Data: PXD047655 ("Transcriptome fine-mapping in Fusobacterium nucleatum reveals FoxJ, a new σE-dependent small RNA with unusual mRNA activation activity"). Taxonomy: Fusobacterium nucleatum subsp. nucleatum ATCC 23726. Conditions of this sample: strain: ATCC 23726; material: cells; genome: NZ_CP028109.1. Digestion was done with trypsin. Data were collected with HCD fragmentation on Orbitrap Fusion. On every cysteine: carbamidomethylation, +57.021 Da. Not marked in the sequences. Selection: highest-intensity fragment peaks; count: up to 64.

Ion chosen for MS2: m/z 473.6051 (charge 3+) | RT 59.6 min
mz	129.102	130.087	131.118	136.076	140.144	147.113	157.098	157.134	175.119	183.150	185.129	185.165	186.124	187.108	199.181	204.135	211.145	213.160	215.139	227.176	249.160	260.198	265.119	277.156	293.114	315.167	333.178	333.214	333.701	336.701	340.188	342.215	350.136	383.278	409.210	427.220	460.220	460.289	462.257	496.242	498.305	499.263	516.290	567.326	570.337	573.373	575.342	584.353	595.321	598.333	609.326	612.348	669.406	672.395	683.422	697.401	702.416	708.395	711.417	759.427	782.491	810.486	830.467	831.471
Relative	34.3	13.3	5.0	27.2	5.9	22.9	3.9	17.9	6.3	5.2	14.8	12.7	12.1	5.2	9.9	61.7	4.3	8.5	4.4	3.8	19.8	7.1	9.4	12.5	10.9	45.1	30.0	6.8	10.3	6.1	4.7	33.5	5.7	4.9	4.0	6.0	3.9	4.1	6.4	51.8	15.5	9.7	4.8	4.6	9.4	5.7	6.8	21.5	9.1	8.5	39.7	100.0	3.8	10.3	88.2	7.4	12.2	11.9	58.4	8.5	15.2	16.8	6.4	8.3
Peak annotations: 147.113 y1 | 204.135 y2 | 333.178 y3 | 496.242 y4 | 609.326 y5 | 708.395 y6 | 227.176 b2 | 383.278 b3 | 498.305 b4 | 612.348 b5 | 711.417 b6 | 810.486 b7 | 129.102 y1-H2O | 130.087 y1-NH3 | 186.124 y2-H2O | 187.108 y2-NH3 | 315.167 y3-H2O | 595.321 b5-NH3 | 199.181 a2 | 584.353 a5 | 683.422 a6 | 782.491 a7 | 185.165 VI-CO internal | 213.160 VI internal | 249.160 IY-CO internal | 265.119 YE-CO internal | 277.156 IY internal | 293.114 YE internal | 350.136 YEG internal | 499.263 LRDN internal | 136.076 Imm-Y
ID: ILRDNVVIYEGK (prob. 99%)
Calculated monoisotopic mass: 1417.7929 Da
Share of listed intensity explained: 75%
Cleavages seen: 10 of 11
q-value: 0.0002
Protein: Translation initiation factor IF-2 (infB, Q8R5Z1)
Precursor neutral mass: 1417.793 Da
Residues whose order the peaks leave open: none